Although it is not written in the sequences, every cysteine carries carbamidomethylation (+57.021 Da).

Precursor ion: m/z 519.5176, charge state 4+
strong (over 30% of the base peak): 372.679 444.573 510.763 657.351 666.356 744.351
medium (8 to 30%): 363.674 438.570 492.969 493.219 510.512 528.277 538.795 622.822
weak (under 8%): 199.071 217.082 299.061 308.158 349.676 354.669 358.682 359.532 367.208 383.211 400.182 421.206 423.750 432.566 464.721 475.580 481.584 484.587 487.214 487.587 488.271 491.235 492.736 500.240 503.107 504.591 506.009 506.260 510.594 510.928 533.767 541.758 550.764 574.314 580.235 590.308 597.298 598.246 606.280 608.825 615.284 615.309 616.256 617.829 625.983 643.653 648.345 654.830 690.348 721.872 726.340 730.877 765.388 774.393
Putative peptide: KPGSSASEPSATELSPAFRR
Confidence: 0.90
Modified residues: none
Formula: C88H143N27O31
Precursor error: -1.5 ppm
Share of listed intensity explained: 72%
Bonds covered: 9 of 19
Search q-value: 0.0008
Source protein: Proline rich 36 (Prr36, E9PV26)
Peaks accounted for:
199.071	internal SE-H2O
217.082	internal SE
308.158	b7++
359.532	y9+++
363.674	b8-H2O++
367.208	y6++
372.679	b8++
383.211	y10+++
400.182	internal PGSSA
421.206	b9++
423.750	y7++
444.573	y12+++
464.721	b10++
487.214	internal PGSSAS
487.587	y13+++
488.271	y8++
491.235	b11-H2O++
500.240	b11++
528.277	b6
538.795	y9++
541.758	b12-H2O++
550.764	b12++
574.314	y10++
597.298	b7-H2O
606.280	b13-H2O++
608.825	y11-H2O++
615.284	b13++
615.309	b7
617.829	y11++
657.351	y12-H2O++
666.356	y12++
721.872	y13-H2O++
726.340	b8-H2O
730.877	y13++
744.351	b8
765.388	y14-H2O++
774.393	y14++

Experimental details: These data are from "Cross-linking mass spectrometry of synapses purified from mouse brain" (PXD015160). Sample: Mus musculus. The sample: material: hippocampal synaptosomes; treatment: DSSO cross-linking. Digest: trypsin. Note that the data were acquired on LTQ Orbitrap with CID fragmentation.